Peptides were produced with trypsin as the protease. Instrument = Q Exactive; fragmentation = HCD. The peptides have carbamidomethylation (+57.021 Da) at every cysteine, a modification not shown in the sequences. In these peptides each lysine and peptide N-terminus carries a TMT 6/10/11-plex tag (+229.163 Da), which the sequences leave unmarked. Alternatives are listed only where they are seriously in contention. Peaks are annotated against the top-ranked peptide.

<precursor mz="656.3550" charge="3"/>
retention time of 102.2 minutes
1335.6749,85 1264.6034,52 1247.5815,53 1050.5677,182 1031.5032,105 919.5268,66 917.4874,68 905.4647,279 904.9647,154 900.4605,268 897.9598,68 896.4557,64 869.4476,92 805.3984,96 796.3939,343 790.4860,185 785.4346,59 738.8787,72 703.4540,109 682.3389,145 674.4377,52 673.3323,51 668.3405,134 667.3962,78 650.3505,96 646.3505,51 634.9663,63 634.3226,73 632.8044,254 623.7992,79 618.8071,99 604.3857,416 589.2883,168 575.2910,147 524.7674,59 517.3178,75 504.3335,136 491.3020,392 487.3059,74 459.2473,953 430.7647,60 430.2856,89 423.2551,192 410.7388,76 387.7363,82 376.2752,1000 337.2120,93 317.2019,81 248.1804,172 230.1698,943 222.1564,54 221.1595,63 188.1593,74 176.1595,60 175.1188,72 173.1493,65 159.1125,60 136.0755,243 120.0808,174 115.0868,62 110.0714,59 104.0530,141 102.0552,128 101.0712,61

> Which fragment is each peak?
102.0552 = imm(E), 104.0530 = imm(M), 230.1698 = cleaved tag, 317.2019 = b1, 337.2120 = b4 2+, 376.2752 = y1, 430.2856 = b2, 459.2473 = b6 2+, 491.3020 = y2, 517.3178 = b3, 524.7674 = b7 2+, 589.2883 = b8 2+, 604.3857 = y3, 623.7992 = b9-H2O 2+, 632.8044 = b9 2+, 650.3505 = precursor-H2O 3+, 673.3323 = b10-H2O 2+, 682.3389 = b10 2+, 703.4540 = y4, 738.8787 = b11 2+, 785.4346 = b5-NH3, 790.4860 = y5, 796.3939 = b12 2+, 900.4605 = b6-NH3, 917.4874 = b6, 919.5268 = y6, 1031.5032 = b7-NH3, 1050.5677 = y7, 1247.5815 = b9-NH3, 1264.6034 = b9

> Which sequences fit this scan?
SLSREDMESVLDK
Est. probability: 0.99